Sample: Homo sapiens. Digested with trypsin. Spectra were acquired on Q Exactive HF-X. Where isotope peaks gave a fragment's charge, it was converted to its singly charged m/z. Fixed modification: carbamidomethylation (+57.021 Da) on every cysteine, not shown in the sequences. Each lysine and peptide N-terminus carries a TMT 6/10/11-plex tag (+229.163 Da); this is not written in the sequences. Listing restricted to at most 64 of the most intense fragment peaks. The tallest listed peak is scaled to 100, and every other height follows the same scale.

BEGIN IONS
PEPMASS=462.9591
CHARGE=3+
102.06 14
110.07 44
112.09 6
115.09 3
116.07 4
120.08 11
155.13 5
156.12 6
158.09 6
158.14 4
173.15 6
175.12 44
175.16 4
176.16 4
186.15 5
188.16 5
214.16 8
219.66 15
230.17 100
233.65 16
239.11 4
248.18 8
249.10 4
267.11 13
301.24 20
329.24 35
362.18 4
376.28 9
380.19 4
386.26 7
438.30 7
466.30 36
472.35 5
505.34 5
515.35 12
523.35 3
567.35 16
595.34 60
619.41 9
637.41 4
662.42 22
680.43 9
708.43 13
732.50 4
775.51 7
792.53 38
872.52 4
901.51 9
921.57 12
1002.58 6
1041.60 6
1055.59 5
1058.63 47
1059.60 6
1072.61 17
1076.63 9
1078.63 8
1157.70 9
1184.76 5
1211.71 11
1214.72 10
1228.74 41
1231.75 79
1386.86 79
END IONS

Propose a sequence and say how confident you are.
VHEIFKR, very high, 98%

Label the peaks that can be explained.
- 230.17: intact tag
- 1386.86: precursor
- 595.34: b3
- 1058.63: y6
- 110.07: imm. H
- 175.12: y1
- 792.53: y4
- 466.30: b2
- 329.24: b1
- 662.42: y3-NH3
- 301.24: a1
- 233.65: b2²⁺
- 567.35: a3
- 102.06: imm. E
- 708.43: b4
- 267.11: internal-HE
- 515.35: y2-NH3
- 921.57: y5
- 120.08: imm. F
- 680.43: a4
- 775.51: y4-NH3
- 438.30: a2
- 112.09: imm. R-NH3
- 1041.60: y6-NH3
- 158.09: y1-NH3
- 505.34: internal-FK
- 249.10: internal-HE-H2O
- 239.11: internal-HE-CO
- 362.18: internal-HEI-H2O
- 380.19: internal-HEI

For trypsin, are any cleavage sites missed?
1 missed: after K6.

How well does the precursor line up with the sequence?
m/z calculated: 462.9589. Resulting error: +0.4 ppm.

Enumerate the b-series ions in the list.
b1, b2, b3 and b4.